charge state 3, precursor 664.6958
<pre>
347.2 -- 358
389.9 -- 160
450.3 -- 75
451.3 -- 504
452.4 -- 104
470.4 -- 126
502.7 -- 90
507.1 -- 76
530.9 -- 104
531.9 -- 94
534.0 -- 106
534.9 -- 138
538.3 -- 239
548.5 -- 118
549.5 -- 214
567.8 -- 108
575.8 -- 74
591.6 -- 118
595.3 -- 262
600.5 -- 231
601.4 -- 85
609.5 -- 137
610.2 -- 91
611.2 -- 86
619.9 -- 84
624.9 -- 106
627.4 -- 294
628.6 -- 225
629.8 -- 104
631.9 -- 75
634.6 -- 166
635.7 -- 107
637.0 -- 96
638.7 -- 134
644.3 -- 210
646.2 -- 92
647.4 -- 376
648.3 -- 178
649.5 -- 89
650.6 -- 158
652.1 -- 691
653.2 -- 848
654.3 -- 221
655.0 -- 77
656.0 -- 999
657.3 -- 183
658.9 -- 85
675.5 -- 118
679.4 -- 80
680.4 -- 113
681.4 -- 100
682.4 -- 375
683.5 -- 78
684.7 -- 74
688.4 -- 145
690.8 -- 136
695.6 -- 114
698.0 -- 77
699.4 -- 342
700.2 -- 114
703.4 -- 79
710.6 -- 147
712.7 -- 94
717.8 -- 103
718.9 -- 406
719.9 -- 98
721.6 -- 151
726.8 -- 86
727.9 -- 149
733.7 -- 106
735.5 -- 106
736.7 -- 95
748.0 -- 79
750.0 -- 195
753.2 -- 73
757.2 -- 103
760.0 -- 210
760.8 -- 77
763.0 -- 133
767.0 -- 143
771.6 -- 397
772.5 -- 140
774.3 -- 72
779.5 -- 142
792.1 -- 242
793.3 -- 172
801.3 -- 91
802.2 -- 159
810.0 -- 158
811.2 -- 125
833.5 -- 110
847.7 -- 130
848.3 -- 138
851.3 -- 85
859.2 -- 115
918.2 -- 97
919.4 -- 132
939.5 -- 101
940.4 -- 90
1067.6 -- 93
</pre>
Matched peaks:
656.0  b8++
451.3  y1+
718.9  b10-H2O++
771.6  b11++
682.4  y4+
699.4  b9++
595.3  y3+
538.3  y2+
657.3  y9++
727.9  b10++
452.4  y1+ iso1
939.5  b5+
1067.6  b6+
679.4  b3+
683.5  y4+ iso1
Candidate peptides:
- (tmtpro)-C(cam)LTLFQNESGSK(tmtpro) (0.99)
Chemical formula: C74[13C]14H144N18[15N]4O27S; Theoretical neutral mass: 1991.0643 Da; Protein: Serine/threonine-protein kinase D3 (PRKD3, O94806); Protein positions: 444-455; Species: Homo sapiens; Order not fixed by the main ion series: C1-T3, L4-F5, N7-E8

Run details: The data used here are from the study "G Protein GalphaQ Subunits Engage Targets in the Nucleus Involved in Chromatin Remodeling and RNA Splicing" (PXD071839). This one is from Homo sapiens. The sample: strain: HEK293A; material: cells; extract: streptavidin pulldown of biotinylated proteins; multiplexed conditions: Galphaq(Q209L)-TurboID, Galphaq(wild type)-TurboID, TurboID-CaaX control. For digestion, trypsin was used. Setup: Orbitrap Fusion, CID. Low-resolution MS/MS; allow 0.5 m/z on fragment masses.